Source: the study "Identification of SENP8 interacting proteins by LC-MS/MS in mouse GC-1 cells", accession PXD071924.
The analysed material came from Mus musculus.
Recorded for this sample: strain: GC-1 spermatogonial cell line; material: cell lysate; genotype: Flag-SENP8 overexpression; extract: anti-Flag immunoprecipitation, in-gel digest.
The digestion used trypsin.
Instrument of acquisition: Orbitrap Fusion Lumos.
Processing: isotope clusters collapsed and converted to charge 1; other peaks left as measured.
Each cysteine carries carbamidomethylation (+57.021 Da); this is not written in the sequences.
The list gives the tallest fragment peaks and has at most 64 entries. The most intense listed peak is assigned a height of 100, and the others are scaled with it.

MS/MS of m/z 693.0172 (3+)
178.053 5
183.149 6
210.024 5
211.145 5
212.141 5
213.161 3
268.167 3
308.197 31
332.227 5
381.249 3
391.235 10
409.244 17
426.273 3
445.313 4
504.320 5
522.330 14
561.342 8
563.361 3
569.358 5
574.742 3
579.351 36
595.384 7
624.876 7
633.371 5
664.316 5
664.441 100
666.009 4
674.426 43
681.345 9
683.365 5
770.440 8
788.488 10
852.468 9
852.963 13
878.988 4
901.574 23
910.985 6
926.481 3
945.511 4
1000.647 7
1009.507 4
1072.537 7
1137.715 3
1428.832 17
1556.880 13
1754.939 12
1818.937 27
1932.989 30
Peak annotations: 1932.99 -> y16, 1818.94 -> y15, 901.57 -> y8, 1428.83 -> y12, 1556.88 -> y13, 852.96 -> y14^2+ isotope, 1754.94 -> y15-CH4SO, 788.49 -> y7, 852.47 -> y14^2+, 770.44 -> y13-NH3^2+, 1000.65 -> y9, 624.88 -> y11-NH3^2+, 332.23 -> y3, 633.37 -> y11^2+, 569.36 -> y10^2+, 445.31 -> y4, 1137.72 -> y10
Call: GSNDM[+15.9949]QYQHVIETLIGKK 0.99
Matched intensity: 35% | Backbone bonds with an ion: 12 of 17 | From protein: T-complex protein 1 subunit epsilon (Cct5, P80316) | Residues: 497-514 | Taxon: Mus musculus | Precursor neutral mass: 2076.030 Da | Stretches of unproven order: G1-S2, E12-L14, G16-K18